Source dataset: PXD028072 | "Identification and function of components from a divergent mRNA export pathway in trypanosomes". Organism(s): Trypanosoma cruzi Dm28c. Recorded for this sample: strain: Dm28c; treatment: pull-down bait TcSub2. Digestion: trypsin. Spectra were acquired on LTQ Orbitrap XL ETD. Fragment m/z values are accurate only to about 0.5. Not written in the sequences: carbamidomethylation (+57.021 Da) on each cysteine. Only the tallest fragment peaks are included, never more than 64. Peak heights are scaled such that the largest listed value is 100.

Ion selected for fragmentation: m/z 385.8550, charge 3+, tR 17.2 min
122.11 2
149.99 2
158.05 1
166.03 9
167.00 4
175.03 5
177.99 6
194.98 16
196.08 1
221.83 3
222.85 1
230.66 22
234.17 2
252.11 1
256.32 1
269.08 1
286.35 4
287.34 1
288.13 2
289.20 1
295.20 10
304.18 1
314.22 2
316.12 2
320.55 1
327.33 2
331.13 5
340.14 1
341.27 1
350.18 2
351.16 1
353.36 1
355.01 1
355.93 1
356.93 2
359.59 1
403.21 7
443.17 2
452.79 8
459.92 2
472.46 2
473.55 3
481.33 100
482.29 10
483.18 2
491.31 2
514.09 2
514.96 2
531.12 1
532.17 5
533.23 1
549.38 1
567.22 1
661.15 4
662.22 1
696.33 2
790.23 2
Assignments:
  175.03 y1
  331.13 y2
  166.03 y2++
  230.66 y3++
  295.20 y4++
  403.21 y6++
  452.79 y7++
  481.33 y8++
  194.98 b2
  696.33 b7
  443.17 y3-NH3
Match: GHGVSEEERR, 0.99
Mods: none; Molecular formula: C45H74N18O18; Theoretical neutral mass: 1154.5428 Da; Backbone bonds with an ion: 7 of 9; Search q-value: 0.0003; Neutral mass: 1154.543 Da; Order not shown by the fragments: G1-H2, S5-E6